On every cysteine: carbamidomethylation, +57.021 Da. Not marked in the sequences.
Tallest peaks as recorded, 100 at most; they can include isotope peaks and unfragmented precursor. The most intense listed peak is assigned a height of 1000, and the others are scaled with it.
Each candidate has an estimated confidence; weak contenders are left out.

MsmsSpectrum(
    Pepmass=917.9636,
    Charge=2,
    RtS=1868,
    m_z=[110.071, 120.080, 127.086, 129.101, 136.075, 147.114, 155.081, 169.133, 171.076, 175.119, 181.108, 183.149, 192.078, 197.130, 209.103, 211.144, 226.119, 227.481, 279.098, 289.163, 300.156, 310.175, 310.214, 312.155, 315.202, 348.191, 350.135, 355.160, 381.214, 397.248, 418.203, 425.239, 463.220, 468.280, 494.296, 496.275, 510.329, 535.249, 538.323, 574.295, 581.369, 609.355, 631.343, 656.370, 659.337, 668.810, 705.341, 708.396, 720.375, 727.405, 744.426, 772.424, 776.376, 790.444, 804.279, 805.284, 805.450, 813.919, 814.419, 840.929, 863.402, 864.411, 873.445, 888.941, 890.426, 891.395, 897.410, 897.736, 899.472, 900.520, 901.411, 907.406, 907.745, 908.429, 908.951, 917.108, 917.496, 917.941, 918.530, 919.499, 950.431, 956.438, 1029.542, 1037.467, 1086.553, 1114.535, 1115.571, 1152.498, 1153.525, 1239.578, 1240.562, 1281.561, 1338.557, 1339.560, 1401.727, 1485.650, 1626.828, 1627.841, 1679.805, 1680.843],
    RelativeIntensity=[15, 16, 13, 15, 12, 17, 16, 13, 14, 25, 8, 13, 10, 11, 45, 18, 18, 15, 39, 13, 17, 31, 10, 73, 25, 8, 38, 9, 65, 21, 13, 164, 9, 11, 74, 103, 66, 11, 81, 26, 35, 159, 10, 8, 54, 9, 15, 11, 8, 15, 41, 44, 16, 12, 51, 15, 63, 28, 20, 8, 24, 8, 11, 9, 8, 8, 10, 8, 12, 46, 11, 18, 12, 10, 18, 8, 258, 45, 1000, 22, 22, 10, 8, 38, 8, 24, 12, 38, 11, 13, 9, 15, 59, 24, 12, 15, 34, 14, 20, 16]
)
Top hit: AHPQEEATTLLEEAPAK - 0.90
Matched intensity: 7%; Cleavages seen: 4 of 16; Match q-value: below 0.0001; Protein match: SH3 domain containing 21 (SH3D21, F1MWB6); Measured neutral mass: 1833.913 Da; Stretches of unproven order: A1-H2, P3-Q4, E5-A14, P15-A16
Assigned peaks: 209.103 is b2+, 1626.828 is y15+, 813.919 is y15++, 315.202 is y3+, 814.419 is y15++ 13C, 908.951 is parent-H2O++, 147.114 is y1+, 129.101 is y1-H2O+, 110.071 is H immonium, 1627.841 is y15+ 13C, 1401.727 is y13+, 873.445 is y16-H2O++, 181.108 is a2+
Likely also present: YDAFGEDSSSAMGVENR (2+), giving 175.119 is y1+, 279.098 is b2+, 289.163 is y2+, 350.135 is b3+, 418.203 is y3+, 574.295 is y5+, 705.341 is y6+, 776.376 is y7+, 863.402 is y8+, 1037.467 is y10+, 1152.498 is y11+, 1338.557 is y13+

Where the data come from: Material from Bos taurus was analysed. Experimental condition: strain: Holstein; material: rumen epithelium. Protease for the digest: trypsin. Spectra were acquired by HCD fragmentation; the instrument was Q Exactive HF.